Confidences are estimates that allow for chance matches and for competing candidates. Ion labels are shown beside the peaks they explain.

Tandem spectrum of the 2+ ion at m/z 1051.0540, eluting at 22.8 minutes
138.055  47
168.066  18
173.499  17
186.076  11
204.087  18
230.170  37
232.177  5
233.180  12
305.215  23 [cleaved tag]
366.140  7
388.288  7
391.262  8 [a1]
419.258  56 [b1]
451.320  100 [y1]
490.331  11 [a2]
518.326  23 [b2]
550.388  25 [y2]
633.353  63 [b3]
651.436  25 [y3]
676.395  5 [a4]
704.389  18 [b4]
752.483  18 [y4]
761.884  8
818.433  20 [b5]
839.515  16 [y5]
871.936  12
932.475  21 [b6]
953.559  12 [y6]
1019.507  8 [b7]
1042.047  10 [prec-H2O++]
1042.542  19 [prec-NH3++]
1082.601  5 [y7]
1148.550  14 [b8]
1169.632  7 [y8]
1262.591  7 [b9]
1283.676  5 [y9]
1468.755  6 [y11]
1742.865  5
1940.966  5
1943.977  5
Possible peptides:
1) (+304.21)-NVDANNSENSTTVK(+304.21), 99%
Modifications: a TMTpro tag on the N-terminus and a TMTpro tag on K14
Chemical formula: C74[13C]14H147N21[15N]4O33
Precursor mass error: -0.5 ppm
Bond coverage: 13 of 13
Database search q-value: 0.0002
Order taken from the database: none

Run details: The sample comes from Rattus norvegicus. Sample conditions: material: whole brain. Digestion enzyme: trypsin. How were the spectra acquired? On Orbitrap Fusion, using HCD.